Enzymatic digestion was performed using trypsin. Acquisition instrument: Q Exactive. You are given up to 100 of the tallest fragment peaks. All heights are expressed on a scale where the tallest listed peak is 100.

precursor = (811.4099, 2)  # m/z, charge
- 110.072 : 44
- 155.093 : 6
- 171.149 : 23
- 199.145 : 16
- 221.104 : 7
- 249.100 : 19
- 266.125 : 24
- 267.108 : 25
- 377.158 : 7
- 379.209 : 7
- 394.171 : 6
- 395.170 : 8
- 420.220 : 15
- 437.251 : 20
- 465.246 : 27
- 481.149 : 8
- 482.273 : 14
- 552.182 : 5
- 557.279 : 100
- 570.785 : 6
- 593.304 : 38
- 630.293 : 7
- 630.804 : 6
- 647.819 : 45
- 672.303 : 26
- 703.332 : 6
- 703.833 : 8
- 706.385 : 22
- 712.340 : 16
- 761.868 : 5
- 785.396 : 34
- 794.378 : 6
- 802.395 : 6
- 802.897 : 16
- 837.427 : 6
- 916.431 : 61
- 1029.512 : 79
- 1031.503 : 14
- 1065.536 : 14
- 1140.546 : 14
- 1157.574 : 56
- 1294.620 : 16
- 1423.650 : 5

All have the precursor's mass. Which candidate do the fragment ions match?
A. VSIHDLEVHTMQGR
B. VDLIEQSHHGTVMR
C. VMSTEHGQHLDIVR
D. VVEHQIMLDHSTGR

D: VVEHQIMLDHSTGR.

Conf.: 99%
Ions assigned: {"110.072": "imm(H)", "171.149": "a2", "199.145": "b2", "249.100": "EH-H2O internal", "266.125": "HQ internal", "267.108": "EH internal", "377.158": "EHQ-H2O internal", "379.209": "HQI internal", "395.170": "EHQ internal", "420.220": "y4", "437.251": "a4", "465.246": "b4", "557.279": "y5", "570.785": "y10-NH3 2+", "593.304": "b5", "647.819": "y11 2+", "672.303": "y6", "703.332": "y12-H2O 2+", "703.833": "y12-NH3 2+", "706.385": "b6", "712.340": "y12 2+", "761.868": "y13 2+", "785.396": "y7", "802.395": "prec-H2O 2+", "802.897": "prec-NH3 2+", "837.427": "b7", "916.431": "y8", "1029.512": "y9", "1065.536": "b9", "1140.546": "y10-NH3", "1157.574": "y10", "1294.620": "y11"}